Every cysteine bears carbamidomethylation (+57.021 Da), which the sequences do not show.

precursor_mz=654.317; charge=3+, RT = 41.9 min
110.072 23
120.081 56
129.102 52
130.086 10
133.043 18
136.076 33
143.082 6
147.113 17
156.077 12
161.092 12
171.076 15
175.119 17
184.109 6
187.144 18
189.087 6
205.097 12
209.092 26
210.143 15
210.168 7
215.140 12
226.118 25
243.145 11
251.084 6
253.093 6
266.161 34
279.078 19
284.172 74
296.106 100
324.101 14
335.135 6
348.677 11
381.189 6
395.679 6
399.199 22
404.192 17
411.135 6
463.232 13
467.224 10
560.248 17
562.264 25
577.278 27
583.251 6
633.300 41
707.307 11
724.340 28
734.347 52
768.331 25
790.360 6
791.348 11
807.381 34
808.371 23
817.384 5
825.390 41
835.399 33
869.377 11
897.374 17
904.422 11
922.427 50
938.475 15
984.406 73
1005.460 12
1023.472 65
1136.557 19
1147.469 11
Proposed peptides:
* NKGYNFTITSTTAYDHK | secure
Chemical formula: C87H129N23O29
Bond coverage: 14 of 16
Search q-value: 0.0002
Taxon: Clostridioides difficile
Measured neutral mass: 1959.929 Da
Order not fixed by the main ion series: N1-K2, G3-Y4
Peaks accounted for: 147.113 = y_1 +K; 284.172 = y_2 +H; 399.199 = y_3 +D; 562.264 = y_4 +Y; 633.300 = y_5 +A; 734.347 = y_6 +T; 835.399 = y_7 +T; 922.427 = y_8 +S; 1023.472 = y_9 +T; 1136.557 = y_10 +I; 243.145 = b_2 +NK; 463.232 = b_4 +GY; 577.278 = b_5 +N; 724.340 = b_6 +F; 825.390 = b_7 +T; 938.475 = b_8 +I; 129.102 = y_1-H2O; 130.086 = y_1-NH3; 266.161 = y_2-H2O; 381.189 = y_3-H2O; 817.384 = y_7-H2O; 904.422 = y_8-H2O; 1005.460 = y_9-H2O; 226.118 = b_2-NH3; 560.248 = b_5-NH3; 707.307 = b_6-NH3; 807.381 = b_7-H2O; 808.371 = b_7-NH3; 404.192 = b_7-H2O^2+; 161.092 = internal-TS-CO; 171.076 = internal-TS-H2O; 187.144 = internal-TI-CO; 189.087 = internal-TS; 215.140 = internal-TI; 253.093 = internal-DH; 335.135 = internal-GYN; 110.072 = immonium H; 120.081 = immonium F; 136.076 = immonium Y
Likely also present: CYSEDWYER, charge 2, m/z 654.25; its peaks: 175.119 = y_1; 324.101 = b_2; 411.135 = b_3; 467.224 = y_3; 768.331 = y_5; 897.374 = y_6; 984.406 = y_7; 1147.469 = y_8

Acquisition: Source organism: Clostridioides difficile 630. Sample conditions: strain: 630; material: spores; extract: total spore proteins, urea 8 M. Proteolysis was carried out with trypsin. Measured on Q Exactive HF (HCD).